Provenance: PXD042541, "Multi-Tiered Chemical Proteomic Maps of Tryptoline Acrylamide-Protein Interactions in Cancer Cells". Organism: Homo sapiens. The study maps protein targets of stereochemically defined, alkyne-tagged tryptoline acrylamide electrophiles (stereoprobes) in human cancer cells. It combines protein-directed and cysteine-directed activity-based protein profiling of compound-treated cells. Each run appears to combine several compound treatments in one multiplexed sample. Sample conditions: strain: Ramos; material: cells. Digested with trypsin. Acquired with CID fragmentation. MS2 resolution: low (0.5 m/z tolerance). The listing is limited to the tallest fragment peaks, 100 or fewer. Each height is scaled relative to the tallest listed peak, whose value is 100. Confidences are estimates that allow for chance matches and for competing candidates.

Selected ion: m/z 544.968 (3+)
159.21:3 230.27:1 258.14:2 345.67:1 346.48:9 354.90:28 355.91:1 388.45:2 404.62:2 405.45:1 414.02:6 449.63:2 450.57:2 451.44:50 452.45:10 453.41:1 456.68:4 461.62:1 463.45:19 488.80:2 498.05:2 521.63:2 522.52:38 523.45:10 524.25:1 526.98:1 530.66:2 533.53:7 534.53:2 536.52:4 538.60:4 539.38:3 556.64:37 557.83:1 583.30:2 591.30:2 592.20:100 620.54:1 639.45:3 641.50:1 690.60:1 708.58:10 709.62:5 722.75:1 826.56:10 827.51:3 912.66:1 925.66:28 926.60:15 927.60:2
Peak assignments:
b7^2: 592.20
y1: 451.44
y2: 522.52
b6^2: 556.64
y3^2: 354.90
b5: 925.66
b5^2: 463.45
b5 13C: 926.60
y1 13C: 452.45
b4: 826.56
y2 13C: 523.45
y3: 708.58
b4^2: 414.02
y3 13C: 709.62
Imm-W: 159.21
b4 13C: 827.51
Match: [TMTpro]-ENYDVWAK[TMTpro]
Confidence in the match: 0.99
Competing matches: n/a
Modifications: a TMTpro tag on the N-terminus and a TMTpro tag on K8; Elemental formula: C63[13C]14H115N13[15N]4O21; Intensity explained: 83%; Cleavages seen: 4 of 7; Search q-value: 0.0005; Protein: Rho GTPase-activating protein 25 (ARHGAP25, P42331); Protein positions: 581-588; Taxon: Homo sapiens; Precursor neutral mass: 1631.882 Da; Residues whose order the peaks leave open: E1-D4